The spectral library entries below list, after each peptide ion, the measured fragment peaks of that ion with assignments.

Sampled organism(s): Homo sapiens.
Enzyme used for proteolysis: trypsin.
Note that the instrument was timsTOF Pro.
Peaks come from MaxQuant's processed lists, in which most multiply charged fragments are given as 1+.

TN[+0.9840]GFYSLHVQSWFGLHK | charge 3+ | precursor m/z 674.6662
274.105(7) (b3)
312.174(22)
332.203(9)
338.160(10)
340.184(13)
349.175(10)
350.093(10)
366.194(11)
367.182(8)
388.216(13)
394.164(14)
409.204(20)
420.212(10)
425.280(11)
454.275(12) (y4)
455.207(11)
457.280(10)
460.285(15)
478.208(9) (int(SWFG))
493.749(10)
498.217(12)
499.253(9)
522.292(10)
529.214(9)
560.283(25)
564.784(14)
565.134(8)
566.765(10)
575.779(11)
576.303(24)
594.240(11)
611.320(17) (y10-NH3²⁺)
631.971(25)
633.653(17)
637.647(100)
648.288(12)
666.322(11)
666.841(13)
668.822(10)
705.341(16)
737.400(10)
743.365(19)
757.366(7)
760.503(8)
762.352(29)
764.376(14)
783.381(8)
783.855(7)
786.277(13)
807.389(7)
829.680(11)
833.922(10)
843.914(12)
844.429(10)
874.468(11) (y7)
874.932(19) (y14²⁺)
875.454(12)
892.370(17)
894.968(10)
896.484(18)
896.560(7)
903.571(10)
916.433(12)
938.429(6) (b16²⁺)
955.559(6)
957.978(8)
959.891(5)
961.957(7)
985.493(5) (y8-NH3)
1002.513(30) (y8)
1030.403(7)
1061.436(14)
1071.498(4)
1075.248(13)
1103.585(11)
1131.549(10)
1236.555(6)
1317.732(14)
1371.632(14)
1438.783(14) (y12)
1495.702(7)
1571.747(48)
1601.823(81) (y13)
1684.833(21)
1805.924(91) (y15)
1813.863(26)
1910.943(50)
1911.922(77)
1920.945(26) (y16)
P(correct): 95%

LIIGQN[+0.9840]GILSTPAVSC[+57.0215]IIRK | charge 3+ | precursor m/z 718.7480
227.180(4)
271.171(3)
288.198(4)
299.168(4)
301.113(6) (int(GQN[+0.9840]))
340.256(4) (b3)
342.269(4)
371.230(9) (int(GILS))
384.257(4)
388.729(5) (y6²⁺)
398.154(4)
399.228(7) (int(N[+0.9840]GIL))
414.201(8) (int(IGQN[+0.9840]))
414.310(5)
421.212(5)
438.755(5)
454.195(8)
486.257(5)
488.241(4)
491.285(8)
508.314(4) (b5-NH3)
510.257(6)
513.297(6) (y9-H2O²⁺)
540.247(5)
550.320(5)
567.284(3)
569.299(5)
572.831(9) (y10²⁺)
584.301(5)
586.991(4)
593.322(4)
638.693(5)
639.357(4)
643.696(14)
644.359(8)
648.346(5)
648.803(8)
673.887(12)
681.722(6)
690.396(4)
691.424(4)
697.385(4) (b7)
699.382(4)
729.931(8)
754.367(8)
754.672(5)
759.445(6)
766.409(6)
772.396(5)
776.446(37) (y6)
811.465(5)
815.450(23) (y15²⁺)
815.966(28)
827.292(3)
857.450(3)
871.979(3)
875.508(10) (y7)
878.898(3)
887.442(5)
889.987(3)
890.979(4)
896.465(3)
912.306(4)
921.025(4)
923.550(5) (b9)
951.465(4)
953.485(3)
956.044(6)
972.894(4)
992.578(4) (b10-H2O)
995.569(3) (b19-H2O²⁺)
1006.012(3)
1008.538(3)
1026.077(3)
1027.581(3)
1040.158(3)
1043.608(69) (y9)
1075.991(3)
1081.243(4)
1081.555(4)
1083.630(3)
1085.422(3)
1144.659(4) (y10)
1146.661(4)
1195.666(3)
1231.688(5) (y11)
1232.688(9)
1240.629(3)
1309.981(2)
1320.132(4)
1344.781(16) (y12)
1439.680(8)
1514.891(11) (y14)
1593.882(6)
1757.953(9) (y16)
1759.995(12)
1797.974(18) (y17-NH3)
1814.988(100) (y17)
1912.049(7)
1928.073(71) (y18)
P(correct): 98%

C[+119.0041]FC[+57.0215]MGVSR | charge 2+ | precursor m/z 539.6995
217.093(1)
221.072(1)
240.129(1)
249.065(1)
262.149(7) (y2)
269.074(1)
269.090(4)
271.644(2)
292.078(2) (int(C[+57.0215]M))
297.070(1)
308.102(2)
318.085(2)
342.091(6) (a2)
349.100(3) (int(C[+57.0215]MG))
355.158(6) (y6²⁺)
360.102(2)
361.220(2) (y3)
362.120(3)
377.128(7)
402.176(2)
404.405(2)
411.101(2)
418.240(30) (y4)
429.698(3)
451.654(2)
469.282(2)
470.676(1)
480.688(3)
484.265(2)
502.279(3)
521.716(2)
530.118(18) (b3)
530.246(2)
531.276(2) (y5-H2O)
536.245(2)
549.281(48) (y5)
570.301(2)
588.346(1)
600.165(2)
612.134(1)
618.245(1)
618.302(3)
625.184(1)
634.291(1)
661.162(4) (b4)
661.308(6)
663.175(1)
708.277(2)
709.310(100) (y6)
718.180(1) (b5)
730.216(1)
734.308(1)
740.371(1)
746.379(2)
778.417(1)
789.397(1)
804.403(2)
818.438(2)
819.242(2)
827.407(1)
856.381(20) (y7)
878.397(3)
911.386(1)
926.410(2)
942.375(2)
957.369(19)
1079.398(7)
P(correct): 90%

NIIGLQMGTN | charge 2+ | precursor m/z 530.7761
183.188(4)
217.079(2) (y2-NH3)
228.128(3)
234.107(8) (y2)
242.150(2)
243.144(4)
266.142(4)
273.116(4) (y3-H2O)
290.112(10)
291.130(11) (y3)
296.196(7)
299.167(18)
304.174(5)
328.130(6)
328.164(5)
331.171(6)
341.216(16) (b3)
364.178(7)
373.154(9)
390.210(9)
398.237(18) (b4)
404.159(19) (y4-H2O)
405.145(15) (y4-NH3)
409.203(8)
412.255(32) (int(IGLQ))
422.170(20) (y4)
450.263(9)
459.234(7)
467.298(14)
469.220(16)
483.330(13) (a5)
487.227(14)
511.321(25) (b5)
515.192(20)
537.271(8)
543.292(20)
550.228(28) (y5)
556.291(54)
570.269(21)
574.328(29)
588.281(24)
600.317(24)
602.275(7)
612.383(8)
622.354(22) (b6-NH3)
639.385(17) (b6)
645.296(12) (y6-H2O)
655.358(26)
657.348(9)
683.350(12)
684.774(8)
702.324(35) (y7-H2O)
711.388(10)
714.352(6)
738.372(4)
742.381(23)
771.425(5)
798.376(10)
799.411(44)
801.435(8)
810.416(8) (b8-NH3)
814.447(6)
815.406(46) (y8-H2O)
825.397(8)
827.450(8) (b8)
833.425(16) (y8)
835.408(3)
879.499(3)
893.485(2)
896.427(5)
898.414(4)
900.505(5)
903.438(2)
911.481(5) (b9-NH3)
914.434(100)
928.496(5) (b9)
939.500(31)
1052.581(11)
1061.505(8)
1061.589(14)
1063.583(2)
1148.651(1)
1165.666(16)
1236.710(9)
1347.736(14)
1593.774(5)
P(correct): 99%